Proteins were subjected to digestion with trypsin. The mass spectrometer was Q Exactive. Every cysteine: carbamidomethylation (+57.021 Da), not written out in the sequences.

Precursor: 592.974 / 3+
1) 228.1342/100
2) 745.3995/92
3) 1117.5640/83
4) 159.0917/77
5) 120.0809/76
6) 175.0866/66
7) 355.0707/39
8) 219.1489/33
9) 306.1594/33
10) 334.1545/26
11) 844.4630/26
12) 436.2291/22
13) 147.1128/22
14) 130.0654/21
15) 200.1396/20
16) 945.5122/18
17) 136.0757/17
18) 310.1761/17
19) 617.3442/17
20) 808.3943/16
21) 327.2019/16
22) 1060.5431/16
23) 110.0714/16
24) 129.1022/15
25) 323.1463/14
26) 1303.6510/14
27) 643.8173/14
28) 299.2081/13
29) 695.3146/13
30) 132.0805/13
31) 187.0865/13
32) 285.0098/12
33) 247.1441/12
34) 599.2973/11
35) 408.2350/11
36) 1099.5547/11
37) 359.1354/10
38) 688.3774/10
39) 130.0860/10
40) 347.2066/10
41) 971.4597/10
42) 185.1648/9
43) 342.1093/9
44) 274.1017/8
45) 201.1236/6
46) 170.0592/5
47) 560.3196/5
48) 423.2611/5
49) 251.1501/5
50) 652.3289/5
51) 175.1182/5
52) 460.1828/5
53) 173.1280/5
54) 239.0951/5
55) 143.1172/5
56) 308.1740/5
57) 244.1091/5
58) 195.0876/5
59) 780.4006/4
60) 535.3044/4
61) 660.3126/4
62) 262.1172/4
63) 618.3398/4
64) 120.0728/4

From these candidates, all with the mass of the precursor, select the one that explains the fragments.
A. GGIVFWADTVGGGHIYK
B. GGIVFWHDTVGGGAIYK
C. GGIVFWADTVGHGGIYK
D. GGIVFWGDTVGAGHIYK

Option D, GGIVFWGDTVGAGHIYK.

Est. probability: 99%
What each peak is: 228.1342 -> b3 | 745.3995 -> y7 | 1117.5640 -> y11 | 159.0917 -> immonium W | 120.0809 -> immonium F | 219.1489 -> int VF-28 | 306.1594 -> int FW-28 | 334.1545 -> int FW | 844.4630 -> y8 | 147.1128 -> y1 | 200.1396 -> a3 | 945.5122 -> y9 | 136.0757 -> immonium Y | 310.1761 -> y2 | 617.3442 -> y5 | 327.2019 -> b4 | 1060.5431 -> y10 | 110.0714 -> immonium H | 129.1022 -> y1-18 | 323.1463 -> int GAGH | 1303.6510 -> y12 | 643.8173 -> y12-17^2 | 299.2081 -> a4 | 247.1441 -> int VF | 1099.5547 -> y11-18 | 359.1354 -> int WGD | 688.3774 -> y6 | 130.0860 -> y1-17 | 274.1017 -> int GDT | 201.1236 -> int TV | 560.3196 -> y4 | 423.2611 -> y3 | 251.1501 -> int HI | 652.3289 -> y12^2 | 460.1828 -> int WGDT | 173.1280 -> int TV-28 | 308.1740 -> int GHI | 244.1091 -> int WG | 195.0876 -> int GH